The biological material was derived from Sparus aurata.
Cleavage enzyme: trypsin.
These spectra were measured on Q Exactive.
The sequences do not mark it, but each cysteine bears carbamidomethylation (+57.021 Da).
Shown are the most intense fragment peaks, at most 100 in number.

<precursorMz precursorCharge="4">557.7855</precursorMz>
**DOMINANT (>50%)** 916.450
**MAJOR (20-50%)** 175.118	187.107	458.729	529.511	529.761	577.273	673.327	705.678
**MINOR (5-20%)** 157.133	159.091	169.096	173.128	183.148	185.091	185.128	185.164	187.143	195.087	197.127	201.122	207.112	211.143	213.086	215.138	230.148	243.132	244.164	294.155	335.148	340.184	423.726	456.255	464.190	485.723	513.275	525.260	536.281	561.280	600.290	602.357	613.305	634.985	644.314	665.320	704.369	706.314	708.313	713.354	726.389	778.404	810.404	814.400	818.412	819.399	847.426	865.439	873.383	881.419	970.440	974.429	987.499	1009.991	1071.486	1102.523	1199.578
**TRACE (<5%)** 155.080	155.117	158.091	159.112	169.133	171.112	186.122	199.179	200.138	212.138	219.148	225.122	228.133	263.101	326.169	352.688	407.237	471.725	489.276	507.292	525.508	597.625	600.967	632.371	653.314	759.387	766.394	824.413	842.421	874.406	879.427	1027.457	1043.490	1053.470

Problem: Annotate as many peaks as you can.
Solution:
ion	m/z
y1-NH3+	158.091
y1+	175.118
a2+	183.148
b2+	211.143
b3+	326.169
y2+	335.148
PLE internal	340.184
y7++	458.729
y3+	464.190
y17++++	529.511
y17++++ 13C	529.761
y4+	577.273
y15+++	634.985
y10-H2O++	644.314
y10++	653.314
y16+++	673.327
y17+++	705.678
y5+	706.314
y6+	819.399
y7+	916.450

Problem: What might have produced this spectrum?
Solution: IPDLDRNVCTKPLEIECR [firm, 99%]